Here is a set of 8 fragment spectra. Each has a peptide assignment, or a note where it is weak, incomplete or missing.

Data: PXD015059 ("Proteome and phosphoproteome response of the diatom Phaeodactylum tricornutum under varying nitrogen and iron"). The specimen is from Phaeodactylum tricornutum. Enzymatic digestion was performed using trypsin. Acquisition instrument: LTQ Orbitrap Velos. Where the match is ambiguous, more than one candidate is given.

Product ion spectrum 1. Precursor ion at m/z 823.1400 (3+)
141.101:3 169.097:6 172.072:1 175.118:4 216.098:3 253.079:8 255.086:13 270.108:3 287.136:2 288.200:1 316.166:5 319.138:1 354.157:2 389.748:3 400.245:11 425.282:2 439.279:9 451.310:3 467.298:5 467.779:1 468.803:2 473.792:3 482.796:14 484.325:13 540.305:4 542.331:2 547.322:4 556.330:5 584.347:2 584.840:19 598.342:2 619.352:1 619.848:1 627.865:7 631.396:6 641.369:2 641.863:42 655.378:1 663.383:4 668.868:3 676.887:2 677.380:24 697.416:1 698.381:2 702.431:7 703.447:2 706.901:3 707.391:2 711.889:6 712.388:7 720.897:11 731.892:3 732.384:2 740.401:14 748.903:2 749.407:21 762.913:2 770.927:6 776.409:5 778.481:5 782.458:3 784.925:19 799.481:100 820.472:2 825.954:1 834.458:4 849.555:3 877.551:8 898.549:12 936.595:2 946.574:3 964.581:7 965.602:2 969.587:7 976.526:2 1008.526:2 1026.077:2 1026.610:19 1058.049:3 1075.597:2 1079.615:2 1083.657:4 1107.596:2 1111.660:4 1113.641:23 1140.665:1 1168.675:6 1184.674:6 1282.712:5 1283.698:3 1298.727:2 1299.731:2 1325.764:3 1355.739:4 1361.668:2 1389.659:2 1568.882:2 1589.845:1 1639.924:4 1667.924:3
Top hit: [+304.2054]-RGIFVSFGNASGAVPAFPVLR at M+1
Match probability: 0.99
Other contenders: none
Ions assigned: {"175.118": "y1", "288.200": "y2", "484.325": "y4", "631.396": "y5", "702.431": "y6", "799.481": "y7", "400.245": "y7++", "898.549": "y8", "969.587": "y9", "1026.610": "y10", "1113.641": "y11", "1184.674": "y12", "1298.727": "y13", "1355.739": "y14", "1589.845": "y16", "778.481": "b4", "389.748": "b4++", "877.551": "b5", "439.279": "b5++", "964.581": "b6", "482.796": "b6++", "1111.660": "b7", "556.330": "b7++", "1168.675": "b8", "584.840": "b8++", "1282.712": "b9", "641.863": "b9++", "677.380": "b10++", "720.897": "b11++", "749.407": "b12++", "784.925": "b13++", "1667.924": "b14", "834.458": "b14++", "467.298": "y4-NH3", "782.458": "y7-NH3", "946.574": "b6-H2O", "473.792": "b6-H2O++", "547.322": "b7-H2O++", "668.868": "b10-NH3++", "711.889": "b11-H2O++", "712.388": "b11-NH3++", "740.401": "b12-H2O++", "776.409": "b13-NH3++", "825.954": "b14-NH3++", "849.555": "a5", "936.595": "a6", "1083.657": "a7", "1639.924": "a14", "141.101": "int. PA-CO", "169.097": "int. PA", "172.072": "int. GN", "216.098": "int. ASG", "287.136": "int. ASGA", "316.166": "int. PAF", "319.138": "int. FGN", "1299.731": "y13 iso1"}

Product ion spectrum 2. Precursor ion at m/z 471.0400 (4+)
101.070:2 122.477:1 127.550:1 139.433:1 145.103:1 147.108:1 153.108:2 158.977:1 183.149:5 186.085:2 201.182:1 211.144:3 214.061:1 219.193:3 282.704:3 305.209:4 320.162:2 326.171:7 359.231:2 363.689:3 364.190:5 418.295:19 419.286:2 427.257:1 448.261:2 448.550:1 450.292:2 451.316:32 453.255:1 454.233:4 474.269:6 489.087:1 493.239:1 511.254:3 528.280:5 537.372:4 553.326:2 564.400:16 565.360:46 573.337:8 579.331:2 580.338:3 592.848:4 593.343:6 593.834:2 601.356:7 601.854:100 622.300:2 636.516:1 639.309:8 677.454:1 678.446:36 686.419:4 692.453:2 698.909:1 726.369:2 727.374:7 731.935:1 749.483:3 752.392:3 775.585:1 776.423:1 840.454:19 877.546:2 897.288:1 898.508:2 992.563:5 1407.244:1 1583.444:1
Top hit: [+304.2054]-LFIPLDQGQLK[+304.2054] at M+1
Match probability: 0.99
Other contenders: none
Ions assigned: {"451.316": "y1", "564.400": "y2", "282.704": "y2++", "692.453": "y3", "749.483": "y4", "877.546": "y5", "992.563": "y6", "553.326": "y7++", "601.854": "y8++", "731.935": "y10++", "418.295": "b1", "565.360": "b2", "678.446": "b3", "592.848": "y8-H2O++", "593.343": "y8-NH3++", "537.372": "a2", "183.149": "int. IP-CO", "186.085": "int. QG", "211.144": "int. IP", "326.171": "int. PLD", "639.309": "int. PLDQGQ", "101.070": "immonium Q", "305.209": "cleaved tag"}

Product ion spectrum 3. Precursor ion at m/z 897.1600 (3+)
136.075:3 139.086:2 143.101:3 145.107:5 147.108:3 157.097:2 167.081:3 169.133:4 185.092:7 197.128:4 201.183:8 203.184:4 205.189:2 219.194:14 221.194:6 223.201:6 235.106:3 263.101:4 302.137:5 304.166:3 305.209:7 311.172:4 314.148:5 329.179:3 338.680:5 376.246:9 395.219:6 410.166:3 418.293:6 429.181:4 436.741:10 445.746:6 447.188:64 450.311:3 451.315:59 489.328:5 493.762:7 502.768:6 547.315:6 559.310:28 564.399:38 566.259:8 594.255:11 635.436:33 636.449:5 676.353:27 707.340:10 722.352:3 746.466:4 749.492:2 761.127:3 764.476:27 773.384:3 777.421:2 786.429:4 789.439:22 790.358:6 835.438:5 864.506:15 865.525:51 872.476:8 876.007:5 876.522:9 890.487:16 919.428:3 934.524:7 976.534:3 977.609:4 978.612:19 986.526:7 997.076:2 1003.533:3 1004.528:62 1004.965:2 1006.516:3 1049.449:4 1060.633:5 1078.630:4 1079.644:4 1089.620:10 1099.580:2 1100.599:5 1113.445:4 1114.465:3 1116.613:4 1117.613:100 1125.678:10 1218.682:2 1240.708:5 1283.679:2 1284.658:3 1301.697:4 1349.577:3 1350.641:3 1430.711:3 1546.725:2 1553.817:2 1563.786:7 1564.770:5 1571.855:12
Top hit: [+304.2054]-AGNELTNLPSFDFLTEAIK[+304.2054] at M+1
Match probability: 0.99
Other contenders: none
Ions assigned: {"451.315": "y1", "564.399": "y2", "635.436": "y3", "764.476": "y4", "865.525": "y5", "978.612": "y6", "1125.678": "y7", "1240.708": "y8", "1571.855": "y11", "786.429": "y11++", "376.246": "b1", "547.315": "b3", "676.353": "b4", "789.439": "b5", "890.487": "b6", "1004.528": "b7", "1117.613": "b8", "1301.697": "b10", "1563.786": "b12", "746.466": "y4-H2O", "777.421": "y11-H2O++", "872.476": "b6-H2O", "986.526": "b7-H2O", "1100.599": "b8-NH3", "1283.679": "b10-H2O", "1284.658": "b10-NH3", "976.534": "a7", "1089.620": "a8", "157.097": "int. PS-CO", "167.081": "int. PS-H2O", "185.092": "int. PS", "235.106": "int. SF", "263.101": "int. FD", "311.172": "int. LTN-H2O", "329.179": "int. LTN", "410.166": "int. FDF", "447.188": "int. PSFD", "594.255": "int. PSFDF", "707.340": "int. PSFDFL", "305.209": "cleaved tag"}

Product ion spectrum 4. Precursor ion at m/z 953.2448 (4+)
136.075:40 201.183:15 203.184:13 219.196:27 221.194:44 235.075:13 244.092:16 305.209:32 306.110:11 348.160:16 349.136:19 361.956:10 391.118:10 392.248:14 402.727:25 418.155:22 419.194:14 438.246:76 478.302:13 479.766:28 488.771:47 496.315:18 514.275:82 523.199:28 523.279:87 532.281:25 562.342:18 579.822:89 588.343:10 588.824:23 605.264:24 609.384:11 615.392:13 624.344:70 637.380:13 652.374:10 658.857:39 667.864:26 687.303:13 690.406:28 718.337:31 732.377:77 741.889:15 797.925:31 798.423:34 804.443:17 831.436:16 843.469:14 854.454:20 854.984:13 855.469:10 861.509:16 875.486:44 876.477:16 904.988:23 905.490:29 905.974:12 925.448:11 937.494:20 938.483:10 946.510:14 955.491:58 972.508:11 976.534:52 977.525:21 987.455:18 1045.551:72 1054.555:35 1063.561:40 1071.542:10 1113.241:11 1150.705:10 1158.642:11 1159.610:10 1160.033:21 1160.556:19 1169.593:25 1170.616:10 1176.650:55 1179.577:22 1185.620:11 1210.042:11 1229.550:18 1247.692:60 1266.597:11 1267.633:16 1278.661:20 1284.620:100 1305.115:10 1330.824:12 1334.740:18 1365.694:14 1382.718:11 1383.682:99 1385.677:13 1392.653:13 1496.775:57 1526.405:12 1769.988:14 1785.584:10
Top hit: [+304.2054]-SGLQNATSIASM[+15.9949]ILTTEC[+57.0215]IIVDDVK[+304.2054]SSNES at M+2
Match probability: 0.99
Other contenders: none
Ions assigned: {"349.136": "y3", "523.199": "y5", "955.491": "y6", "1054.555": "y7", "1169.593": "y8", "1284.620": "y9", "1383.682": "y10", "1496.775": "y11", "392.248": "b1", "562.342": "b3", "690.406": "b4", "804.443": "b5", "875.486": "b6", "976.534": "b7", "1063.561": "b8", "1176.650": "b9", "1247.692": "b10", "1334.740": "b11", "418.155": "y4-H2O", "937.494": "y6-H2O", "938.483": "y6-NH3", "1266.597": "y9-H2O", "1365.694": "y10-H2O", "1045.551": "b8-H2O", "1158.642": "b9-H2O", "1159.610": "b9-NH3", "306.110": "int. ASM[+15.9949]", "348.160": "int. SM[+15.9949]I", "419.194": "int. IASM[+15.9949]"}

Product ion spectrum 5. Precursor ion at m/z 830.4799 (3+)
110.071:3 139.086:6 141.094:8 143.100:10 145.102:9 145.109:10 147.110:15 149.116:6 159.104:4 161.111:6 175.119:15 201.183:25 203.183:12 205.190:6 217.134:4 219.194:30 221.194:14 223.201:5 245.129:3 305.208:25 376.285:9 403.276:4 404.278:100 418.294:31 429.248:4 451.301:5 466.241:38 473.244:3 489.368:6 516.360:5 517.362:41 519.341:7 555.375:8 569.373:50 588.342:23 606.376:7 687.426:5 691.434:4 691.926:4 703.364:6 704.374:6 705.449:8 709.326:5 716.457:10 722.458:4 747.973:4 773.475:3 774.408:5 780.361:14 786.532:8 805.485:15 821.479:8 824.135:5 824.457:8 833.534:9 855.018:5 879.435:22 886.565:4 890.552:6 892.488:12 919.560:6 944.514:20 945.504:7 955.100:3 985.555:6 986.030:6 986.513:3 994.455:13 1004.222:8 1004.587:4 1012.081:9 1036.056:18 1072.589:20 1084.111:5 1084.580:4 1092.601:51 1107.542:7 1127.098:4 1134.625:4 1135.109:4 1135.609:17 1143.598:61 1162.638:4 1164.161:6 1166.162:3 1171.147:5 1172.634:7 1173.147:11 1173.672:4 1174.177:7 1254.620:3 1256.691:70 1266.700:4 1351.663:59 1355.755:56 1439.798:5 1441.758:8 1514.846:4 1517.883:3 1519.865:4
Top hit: [+304.2054]-LTSVK[+304.2054]PFLDVAQDGSFR at M+1
Match probability: 0.99
Other contenders: none
Ions assigned: {"175.119": "y1", "466.241": "y4", "709.326": "y6", "780.361": "y7", "879.435": "y8", "994.455": "y9", "1107.542": "y10", "1254.620": "y11", "1351.663": "y12", "892.488": "y13++", "985.555": "y15++", "1036.056": "y16++", "418.294": "b1", "519.341": "b2", "606.376": "b3", "705.449": "b4", "569.373": "b5++", "691.434": "b7++", "747.973": "b8++", "805.485": "b9++", "855.018": "b10++", "890.552": "b11++", "1012.081": "b13++", "1084.111": "b15++", "687.426": "b4-H2O", "824.135": "parent-H2O+++", "824.457": "parent-NH3+++", "716.457": "int. SVK[+304.2054]P"}

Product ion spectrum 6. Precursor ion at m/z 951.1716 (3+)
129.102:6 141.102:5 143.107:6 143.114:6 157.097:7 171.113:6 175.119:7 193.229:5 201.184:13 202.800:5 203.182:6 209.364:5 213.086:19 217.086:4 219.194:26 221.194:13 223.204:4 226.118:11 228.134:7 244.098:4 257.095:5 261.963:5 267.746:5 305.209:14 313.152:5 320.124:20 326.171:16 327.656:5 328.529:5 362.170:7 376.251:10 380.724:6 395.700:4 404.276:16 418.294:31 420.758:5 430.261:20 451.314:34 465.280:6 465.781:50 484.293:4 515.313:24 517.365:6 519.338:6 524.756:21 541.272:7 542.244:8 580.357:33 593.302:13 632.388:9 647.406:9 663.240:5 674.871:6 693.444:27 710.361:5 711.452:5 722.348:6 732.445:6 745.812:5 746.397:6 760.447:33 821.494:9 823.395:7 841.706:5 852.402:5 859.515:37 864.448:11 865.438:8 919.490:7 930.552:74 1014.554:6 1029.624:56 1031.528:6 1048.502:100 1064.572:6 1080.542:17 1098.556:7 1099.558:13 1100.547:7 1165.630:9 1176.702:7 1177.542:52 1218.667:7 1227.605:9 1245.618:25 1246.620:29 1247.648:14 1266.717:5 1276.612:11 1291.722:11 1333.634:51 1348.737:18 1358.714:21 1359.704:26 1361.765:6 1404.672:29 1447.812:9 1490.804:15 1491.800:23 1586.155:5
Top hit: [+304.2054]-VLDGAVAVFDGVAGVEPQTETVW[+31.9898]R
Match probability: 0.85
Other contenders: none
Ions assigned: {"175.119": "y1", "593.302": "y4", "722.348": "y5", "823.395": "y6", "1048.502": "y8", "524.756": "y8++", "1177.542": "y9", "1276.612": "y10", "1333.634": "y11", "1404.672": "y12", "404.276": "b1", "517.365": "b2", "632.388": "b3", "760.447": "b5", "859.515": "b6", "930.552": "b7", "1029.624": "b8", "1176.702": "b9", "1291.722": "b10", "1348.737": "b11", "1447.812": "b12", "228.134": "int. GAV", "320.124": "int. FDG", "326.171": "int. VEP", "362.170": "int. VFD", "305.209": "cleaved tag"}

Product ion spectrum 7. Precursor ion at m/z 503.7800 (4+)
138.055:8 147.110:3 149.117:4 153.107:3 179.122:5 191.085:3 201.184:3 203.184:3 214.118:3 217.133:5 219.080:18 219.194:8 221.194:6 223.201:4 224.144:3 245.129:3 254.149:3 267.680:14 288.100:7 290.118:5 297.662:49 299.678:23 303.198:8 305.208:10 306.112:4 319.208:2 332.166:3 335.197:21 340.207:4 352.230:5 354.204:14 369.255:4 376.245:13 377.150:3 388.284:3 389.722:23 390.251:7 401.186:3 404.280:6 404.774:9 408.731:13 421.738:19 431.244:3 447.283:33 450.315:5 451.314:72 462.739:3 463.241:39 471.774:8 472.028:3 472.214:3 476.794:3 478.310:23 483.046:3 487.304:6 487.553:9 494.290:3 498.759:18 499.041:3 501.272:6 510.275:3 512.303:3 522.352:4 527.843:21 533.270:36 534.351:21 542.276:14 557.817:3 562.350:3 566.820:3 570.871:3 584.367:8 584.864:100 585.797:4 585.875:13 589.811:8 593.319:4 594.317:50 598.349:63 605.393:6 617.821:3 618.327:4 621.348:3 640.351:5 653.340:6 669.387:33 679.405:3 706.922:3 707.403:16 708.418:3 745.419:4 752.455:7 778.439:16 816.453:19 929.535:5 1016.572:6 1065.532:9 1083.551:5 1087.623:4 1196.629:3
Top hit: [+304.2054]-AAMIAM[+31.9898]ASLFAM[+15.9949]K[+304.2054]
Match probability: 0.65
Other contenders: [+304.2054]-AAM[+31.9898]IAMASLFAM[+15.9949]K[+304.2054], probability 0.20
Localization is not certain.
Ions assigned, taking the likeliest candidate: {"451.314": "y1", "598.349": "y2", "299.678": "y2++", "669.387": "y3", "335.197": "y3++", "816.453": "y4", "408.731": "y4++", "929.535": "y5", "1016.572": "y6", "376.245": "b1", "447.283": "b2", "1083.551": "b8", "1196.629": "b9", "534.351": "y2-CH4SO", "267.680": "y2-CH4SO++", "303.198": "y3-CH4SO++", "752.455": "y4-CH4SO", "1065.532": "b8-H2O", "306.112": "int. AM[+31.9898]A", "305.208": "cleaved tag"}

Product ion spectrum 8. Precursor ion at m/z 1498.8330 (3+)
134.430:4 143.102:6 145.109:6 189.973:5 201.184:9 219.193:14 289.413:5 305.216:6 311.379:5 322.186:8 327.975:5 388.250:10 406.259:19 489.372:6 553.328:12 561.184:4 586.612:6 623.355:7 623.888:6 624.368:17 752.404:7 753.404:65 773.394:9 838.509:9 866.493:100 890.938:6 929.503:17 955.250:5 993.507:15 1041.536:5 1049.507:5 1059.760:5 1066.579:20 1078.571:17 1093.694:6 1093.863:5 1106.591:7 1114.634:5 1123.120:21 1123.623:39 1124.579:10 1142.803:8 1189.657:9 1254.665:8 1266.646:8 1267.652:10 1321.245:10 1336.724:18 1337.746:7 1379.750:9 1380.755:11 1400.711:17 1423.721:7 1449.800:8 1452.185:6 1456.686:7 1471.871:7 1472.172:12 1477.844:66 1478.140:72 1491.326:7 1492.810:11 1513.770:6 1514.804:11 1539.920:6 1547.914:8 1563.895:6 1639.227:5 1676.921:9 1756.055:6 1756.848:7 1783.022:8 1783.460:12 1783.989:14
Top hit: [+304.2054]-TFAEIPN[+0.9840]GFAAFK[+304.2054]EIPAGGLVQLLFFIGVLESSVM[+15.9949]R
Match probability: 0.80
Other contenders: none
Ions assigned: {"993.507": "y9", "1106.591": "y10", "1400.711": "y12", "406.259": "b1", "553.328": "b2", "624.368": "b3", "753.404": "b4", "866.493": "b5", "1078.571": "b7", "1123.623": "b15++", "1321.245": "b20++", "1491.326": "b23++", "929.503": "y9-CH4SO", "1189.657": "y11-CH4SO", "1336.724": "y12-CH4SO", "1449.800": "y13-CH4SO", "1114.634": "b15-H2O++", "1492.810": "parent-H2O+++"}